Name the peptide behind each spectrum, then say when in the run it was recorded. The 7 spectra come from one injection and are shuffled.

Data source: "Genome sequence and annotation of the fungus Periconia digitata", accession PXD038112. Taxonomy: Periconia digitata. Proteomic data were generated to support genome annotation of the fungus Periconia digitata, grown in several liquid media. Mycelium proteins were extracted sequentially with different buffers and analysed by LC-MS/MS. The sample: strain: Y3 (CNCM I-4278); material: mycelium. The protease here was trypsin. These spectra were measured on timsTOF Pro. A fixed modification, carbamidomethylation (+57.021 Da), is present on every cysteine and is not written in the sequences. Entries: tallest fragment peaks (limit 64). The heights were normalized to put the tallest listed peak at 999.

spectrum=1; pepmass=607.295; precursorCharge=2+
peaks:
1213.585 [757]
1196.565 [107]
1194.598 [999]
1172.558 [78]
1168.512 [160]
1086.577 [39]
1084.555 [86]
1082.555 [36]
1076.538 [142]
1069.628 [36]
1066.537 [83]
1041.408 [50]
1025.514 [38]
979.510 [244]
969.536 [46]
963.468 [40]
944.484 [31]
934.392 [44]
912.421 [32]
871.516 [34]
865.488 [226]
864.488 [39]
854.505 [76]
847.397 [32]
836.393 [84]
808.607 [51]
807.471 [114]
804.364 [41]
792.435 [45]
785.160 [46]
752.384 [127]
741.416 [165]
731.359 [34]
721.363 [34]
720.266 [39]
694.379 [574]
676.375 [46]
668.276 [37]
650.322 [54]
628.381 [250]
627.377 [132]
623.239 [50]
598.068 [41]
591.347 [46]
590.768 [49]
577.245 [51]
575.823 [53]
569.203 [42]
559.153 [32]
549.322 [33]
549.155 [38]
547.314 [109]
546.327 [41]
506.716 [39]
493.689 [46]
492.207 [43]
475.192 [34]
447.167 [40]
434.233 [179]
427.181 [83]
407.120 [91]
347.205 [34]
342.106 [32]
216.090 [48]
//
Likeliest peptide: M(+15.99)SDGLFLSTAR
ID confidence: high
Peak identities: y(3) +TAR 347.205; y(4) +S 434.233; y(5) +L 547.314; y(6) +F 694.379; y(7) +L 807.471; y(8) +G 864.488; y(9) +D 979.510; y(10) +S 1066.537; b(4) 407.120; y(6)-H2O 676.375; parent 1213.585
Retention time: 25.7 min

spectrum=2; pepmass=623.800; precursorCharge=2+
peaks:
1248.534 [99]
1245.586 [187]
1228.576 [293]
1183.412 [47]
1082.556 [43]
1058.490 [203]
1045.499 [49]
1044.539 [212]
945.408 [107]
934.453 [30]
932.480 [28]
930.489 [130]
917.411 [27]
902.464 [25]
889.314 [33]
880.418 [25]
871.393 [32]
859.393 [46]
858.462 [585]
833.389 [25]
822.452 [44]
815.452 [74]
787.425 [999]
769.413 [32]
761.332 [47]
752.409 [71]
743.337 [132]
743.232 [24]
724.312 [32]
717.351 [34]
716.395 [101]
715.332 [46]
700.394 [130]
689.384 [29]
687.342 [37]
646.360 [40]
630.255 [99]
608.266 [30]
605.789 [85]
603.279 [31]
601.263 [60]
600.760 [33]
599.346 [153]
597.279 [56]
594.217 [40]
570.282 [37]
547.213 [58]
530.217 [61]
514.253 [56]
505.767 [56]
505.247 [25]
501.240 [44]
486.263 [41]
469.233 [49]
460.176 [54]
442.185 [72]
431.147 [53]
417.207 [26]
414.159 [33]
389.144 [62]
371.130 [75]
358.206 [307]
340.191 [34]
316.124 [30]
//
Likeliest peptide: DSWASTLQPGGK
ID confidence: high
Peak identities: y(4) 358.206; y(5) +Q 486.263; y(6) +L 599.346; y(7) +T 700.394; y(8) +S 787.425; y(9) +A 858.462; y(10) +W 1044.539; b(3) +DSW 389.144; b(4) +A 460.176; b(5) +S 547.213; y(5)-NH3 469.233; y(8)-H2O 769.413; b(3)-H2O 371.130; b(7)-H2O 743.337; b(8)-H2O 871.393
Retention time: 24.3 min

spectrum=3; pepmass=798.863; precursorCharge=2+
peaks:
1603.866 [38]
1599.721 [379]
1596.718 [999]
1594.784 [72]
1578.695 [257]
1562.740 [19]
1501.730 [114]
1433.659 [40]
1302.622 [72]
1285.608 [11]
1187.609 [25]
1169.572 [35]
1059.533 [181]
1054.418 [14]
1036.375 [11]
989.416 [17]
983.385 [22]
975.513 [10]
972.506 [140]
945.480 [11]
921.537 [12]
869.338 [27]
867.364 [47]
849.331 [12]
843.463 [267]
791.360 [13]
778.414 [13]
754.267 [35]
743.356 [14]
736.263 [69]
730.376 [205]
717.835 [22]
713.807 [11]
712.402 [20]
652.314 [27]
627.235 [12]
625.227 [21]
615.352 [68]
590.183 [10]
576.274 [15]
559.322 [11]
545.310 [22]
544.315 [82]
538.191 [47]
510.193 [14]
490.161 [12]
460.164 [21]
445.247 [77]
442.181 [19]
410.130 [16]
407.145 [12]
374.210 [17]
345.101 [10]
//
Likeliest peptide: YMDQSEIDAVAQAR
ID confidence: high
Peak identities: y(3) +QAR 374.210; y(4) +A 445.247; y(5) +V 544.315; y(6) +A 615.352; y(7) +D 730.376; y(8) +I 843.463; y(9) +E 972.506; y(10) +S 1059.533; y(11) +Q 1187.609; y(12) +D 1302.622; y(13) +M 1433.659; b(3) +YMD 410.130; b(4) +Q 538.191; b(5) +S 625.227; b(6) +E 754.267; b(7) +I 867.364; y(11)-H2O 1169.572; y(12)-NH3 1285.608; b(6)-H2O 736.263; b(7)-H2O 849.331; b(9)-NH3 1036.375; parent 1596.718; int(DQSE) 460.164
Retention time: 26.5 min

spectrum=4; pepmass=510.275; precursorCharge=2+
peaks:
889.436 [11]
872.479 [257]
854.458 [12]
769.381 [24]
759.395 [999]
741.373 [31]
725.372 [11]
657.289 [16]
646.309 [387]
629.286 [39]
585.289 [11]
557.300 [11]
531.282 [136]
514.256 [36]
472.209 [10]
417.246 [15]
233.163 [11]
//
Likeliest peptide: FLLDNIER
ID confidence: high
Peak identities: y(3) +IER 417.246; y(4) +N 531.282; y(5) +D 646.309; y(6) +L 759.395; y(7) +L 872.479; y(4)-NH3 514.256; y(5)-NH3 629.286; y(6)-H2O 741.373; y(7)-H2O 854.458; b(5)-H2O 585.289; a(2) 233.163
Retention time: 30.9 min

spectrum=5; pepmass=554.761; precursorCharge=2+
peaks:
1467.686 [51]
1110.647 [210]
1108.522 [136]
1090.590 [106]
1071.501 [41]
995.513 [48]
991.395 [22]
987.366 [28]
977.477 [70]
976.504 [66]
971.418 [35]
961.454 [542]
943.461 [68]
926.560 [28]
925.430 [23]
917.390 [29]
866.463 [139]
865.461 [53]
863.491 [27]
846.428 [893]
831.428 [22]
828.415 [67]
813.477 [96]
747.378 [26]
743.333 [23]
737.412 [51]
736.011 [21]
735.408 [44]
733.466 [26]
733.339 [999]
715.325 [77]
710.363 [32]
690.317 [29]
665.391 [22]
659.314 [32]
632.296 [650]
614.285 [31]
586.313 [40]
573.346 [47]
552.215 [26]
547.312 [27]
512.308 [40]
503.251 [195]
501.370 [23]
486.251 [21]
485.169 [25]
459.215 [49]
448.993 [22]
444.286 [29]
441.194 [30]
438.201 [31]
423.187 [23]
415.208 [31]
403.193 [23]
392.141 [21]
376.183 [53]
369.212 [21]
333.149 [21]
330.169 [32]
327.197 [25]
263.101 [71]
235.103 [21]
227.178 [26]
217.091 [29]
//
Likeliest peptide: FDLTEEQAR
ID confidence: high
Peak identities: y(4) 503.251; y(5) +E 632.296; y(6) +T 733.339; y(7) +L 846.428; y(8) +D 961.454; b(2) +FD 263.101; b(3) +L 376.183; y(5)-H2O 614.285; y(6)-H2O 715.325; y(7)-H2O 828.415; y(7)-NH3++ 415.208; b(4)-H2O 459.215; b(8)-NH3 917.390; a(2) 235.103; parent 1108.522
Retention time: 19.0 min

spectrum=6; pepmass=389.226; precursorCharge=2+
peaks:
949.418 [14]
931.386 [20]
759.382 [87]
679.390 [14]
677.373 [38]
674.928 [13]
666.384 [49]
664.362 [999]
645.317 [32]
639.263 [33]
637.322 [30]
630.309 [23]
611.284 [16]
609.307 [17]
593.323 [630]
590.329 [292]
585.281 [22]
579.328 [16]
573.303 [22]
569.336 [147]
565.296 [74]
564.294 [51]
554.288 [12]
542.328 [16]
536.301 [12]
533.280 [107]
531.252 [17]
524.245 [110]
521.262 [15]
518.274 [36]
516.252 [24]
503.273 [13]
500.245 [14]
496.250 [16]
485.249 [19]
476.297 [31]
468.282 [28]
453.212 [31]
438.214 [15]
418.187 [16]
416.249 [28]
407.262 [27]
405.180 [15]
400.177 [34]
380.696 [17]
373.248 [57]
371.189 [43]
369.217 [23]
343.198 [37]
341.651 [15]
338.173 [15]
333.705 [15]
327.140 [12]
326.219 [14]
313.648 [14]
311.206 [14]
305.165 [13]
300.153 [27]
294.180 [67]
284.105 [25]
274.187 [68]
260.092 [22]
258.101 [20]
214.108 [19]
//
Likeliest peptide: LAGEIFK
ID confidence: high
Peak identities: y(2) +FK 294.180; y(3) +I 407.262; y(4) +E 536.301; y(5) +G 593.323; y(6) +A 664.362; b(4) 371.189; int(GEI) 300.153
Retention time: 19.4 min

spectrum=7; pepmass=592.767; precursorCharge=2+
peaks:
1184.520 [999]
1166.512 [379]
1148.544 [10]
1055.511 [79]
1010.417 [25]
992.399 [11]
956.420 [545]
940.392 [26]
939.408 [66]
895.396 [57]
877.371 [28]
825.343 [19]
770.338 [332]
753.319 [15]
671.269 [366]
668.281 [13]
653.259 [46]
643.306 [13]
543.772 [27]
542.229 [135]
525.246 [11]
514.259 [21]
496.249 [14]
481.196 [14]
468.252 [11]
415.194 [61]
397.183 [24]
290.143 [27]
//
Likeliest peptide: EVWVEHDDR
ID confidence: high
Peak identities: y(2) +DR 290.143; y(4) +HD 542.229; y(5) +E 671.269; y(6) +V 770.338; y(7) +W 956.420; b(3) +EVW 415.194; b(4) +V 514.259; b(5) +E 643.306; b(7) +HD 895.396; b(8) +D 1010.417; y(5)-H2O 653.259; y(6)-NH3 753.319; y(7)-NH3 939.408; b(3)-H2O 397.183; b(4)-H2O 496.249; b(7)-H2O 877.371; b(8)-H2O 992.399; parent 1184.520
Retention time: 11.7 min